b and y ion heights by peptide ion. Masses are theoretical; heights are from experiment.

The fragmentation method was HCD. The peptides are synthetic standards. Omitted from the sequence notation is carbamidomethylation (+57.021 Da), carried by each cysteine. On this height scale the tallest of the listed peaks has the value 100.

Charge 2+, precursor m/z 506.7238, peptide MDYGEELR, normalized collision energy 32
175.119 11 y1
247.075 46 b2
288.203 20 y2
383.690 5 y6^2+
410.138 3 b3
417.246 13 y3
467.159 1 b4
546.288 13 y4
596.202 1 b5
603.310 77 y5
766.373 100 y6
881.400 75 y7

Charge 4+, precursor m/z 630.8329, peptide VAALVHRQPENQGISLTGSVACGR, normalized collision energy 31
171.113 11 b2
175.119 9 y1
196.589 1 y3^2+
232.108 4 y4^2+
232.140 6 y2
242.150 11 b3
281.642 3 y5^2+
325.158 2 y6^2+
355.234 10 b4
392.171 26 y3
404.193 2 y8^2+
438.264 3 b8^2+
448.577 3 b12^3+
454.302 3 b5
463.208 100 y4
467.585 7 b13^3+
534.290 8 b15^3+
551.312 3 b10^2+
562.277 26 y5
589.303 3 y12^2+
591.361 5 b6
605.667 5 b17^3+
608.333 7 b11^2+
649.309 24 y6
672.363 16 b12^2+
700.873 59 b13^2+
706.330 57 y7
747.462 3 b7
757.415 34 b14^2+
800.931 43 b15^2+
807.378 32 y8
857.473 12 b16^2+
875.521 9 b8
907.997 3 b17^2+
920.462 3 y9
936.508 4 b18^2+
980.024 5 b19^2+
1007.494 5 y10
1101.616 2 b10
1343.718 1 b12

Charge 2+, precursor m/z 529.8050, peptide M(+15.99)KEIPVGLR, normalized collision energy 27
175.119 5 y1
276.138 29 b2
345.224 3 y3
405.180 28 b3
444.293 2 y4
456.287 6 y8^2+
518.264 30 b4
541.346 100 y5
654.430 44 y6
714.385 2 b6
783.472 68 y7
884.491 2 b8
911.567 5 y8

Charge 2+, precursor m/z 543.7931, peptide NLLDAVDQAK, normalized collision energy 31
147.113 2 y1
218.150 4 y2
228.134 43 b2
341.218 19 b3
346.208 11 y3
456.245 1 b4
461.235 21 y4
527.282 1 b5
560.304 14 y5
631.341 31 y6
746.368 81 y7
859.452 100 y8
869.436 2 b8
972.536 2 y9

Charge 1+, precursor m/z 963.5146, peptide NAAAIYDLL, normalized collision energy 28
186.087 14 b2
245.186 5 y2
257.124 35 b3
328.162 100 b4
441.246 42 b5
604.309 6 b6
719.336 21 b7
832.420 10 b8

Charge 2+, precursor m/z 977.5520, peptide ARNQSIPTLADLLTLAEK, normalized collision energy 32
147.113 21 y1
228.146 4 b2
276.155 28 y2
342.188 4 b3
347.193 44 y3
460.277 25 y4
470.247 7 b4
491.277 7 b9^2+
526.796 8 b10^2+
557.279 10 b5
561.324 32 y5
584.309 47 b11^2+
640.852 27 b12^2+
670.363 100 b6
674.408 11 y6
697.394 7 b13^2+
747.917 17 b14^2+
767.416 1 b7
787.492 12 y7
804.459 2 b15^2+
839.978 3 b16^2+
868.464 10 b8
902.519 6 y8
904.499 2 b17^2+
973.556 6 y9
981.548 12 b9
1052.585 16 b10
1086.641 2 y10
1167.612 69 b11
1280.696 21 b12
1284.741 20 y12
1393.780 18 b13
1494.828 10 b14
1607.911 10 b15
1678.949 10 b16
1807.991 6 b17

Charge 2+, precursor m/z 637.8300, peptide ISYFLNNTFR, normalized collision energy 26
175.119 8 y1
201.123 33 b2
322.187 10 y2
364.187 16 b3
382.706 2 y6^2+
423.235 15 y3
456.240 9 y7^2+
511.255 17 b4
537.278 20 y4
537.772 47 y8^2+
581.288 8 y9^2+
624.339 4 b5
651.321 77 y5
738.382 2 b6
764.405 100 y6
852.425 2 b7
911.473 96 y7
1074.537 67 y8
1161.569 61 y9

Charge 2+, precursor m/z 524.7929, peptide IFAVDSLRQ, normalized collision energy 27
147.076 3 y1
261.160 52 b2
303.178 2 y2
332.197 29 b3
359.198 1 y6^2+
394.717 1 y7^2+
416.262 2 y3
431.265 3 b4
451.758 1 b8^2+
468.251 6 y8^2+
503.294 12 y4
546.292 1 b5
618.321 41 y5
633.324 1 b6
717.389 33 y6
746.408 1 b7
788.426 100 y7
902.509 2 b8
935.495 18 y8

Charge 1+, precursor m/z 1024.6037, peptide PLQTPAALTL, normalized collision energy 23
339.203 7 b3
417.271 1 y4
440.250 23 b4
537.303 5 b5
585.361 94 y6
608.340 16 b6
679.377 40 b7
686.408 23 y7
792.461 100 b8
814.467 12 y8
893.509 51 b9
927.551 1 y9

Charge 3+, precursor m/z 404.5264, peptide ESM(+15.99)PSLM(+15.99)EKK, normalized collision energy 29
138.108 2 y2^2+
147.113 18 y1
275.208 19 y2
276.147 9 y4^2+
332.689 2 y5^2+
364.117 1 b3
376.205 7 y6^2+
404.250 6 y3
424.731 100 y7^2+
498.249 3 y8^2+
551.286 15 y4
664.370 16 y5
751.402 38 y6
848.455 12 y7

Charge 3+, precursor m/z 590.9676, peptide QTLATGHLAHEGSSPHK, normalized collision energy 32
147.113 49 y1
230.114 13 b2
381.224 22 y3
439.709 18 y8^2+
531.770 13 y10^2+
612.310 37 y6
628.810 47 y12^2+
679.334 91 y13^2+
714.853 100 y14^2+
741.353 37 y7
771.395 70 y15^2+
821.918 14 y16^2+
878.411 22 y8
949.449 17 y9

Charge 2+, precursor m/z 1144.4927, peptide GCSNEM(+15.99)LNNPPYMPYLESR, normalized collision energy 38
175.119 8 y1
218.059 5 b2
262.151 27 y2
391.194 9 y3
504.278 6 y4
548.177 3 b5
626.805 7 y10^2+
667.341 3 y5
764.394 64 y6
895.434 18 y7
992.451 2 y16^2+
1058.498 6 y8
1155.550 25 y9
1252.603 100 y10
1366.646 12 y11
1480.689 8 y12
1593.773 2 y13

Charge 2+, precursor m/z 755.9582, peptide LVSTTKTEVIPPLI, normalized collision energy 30
132.102 1 y1
213.160 4 b2
245.186 2 y2
300.192 1 b3
342.239 13 y3
439.292 100 y4
480.274 1 b9^2+
502.287 1 b5
536.816 1 b10^2+
552.376 1 y5
585.342 3 b11^2+
630.382 2 b6
633.869 1 b12^2+
731.430 2 b7
860.472 11 b8
959.541 9 b9
1009.629 1 y9
1072.625 23 b10
1169.678 1 b11
1298.757 1 y12

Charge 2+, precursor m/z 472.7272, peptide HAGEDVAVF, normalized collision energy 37
166.086 93 y1
209.103 52 b2
265.155 14 y2
266.125 7 b3
305.135 1 b6^2+
395.167 16 b4
510.194 94 b5
609.263 100 b6
680.300 93 b7
779.368 6 b8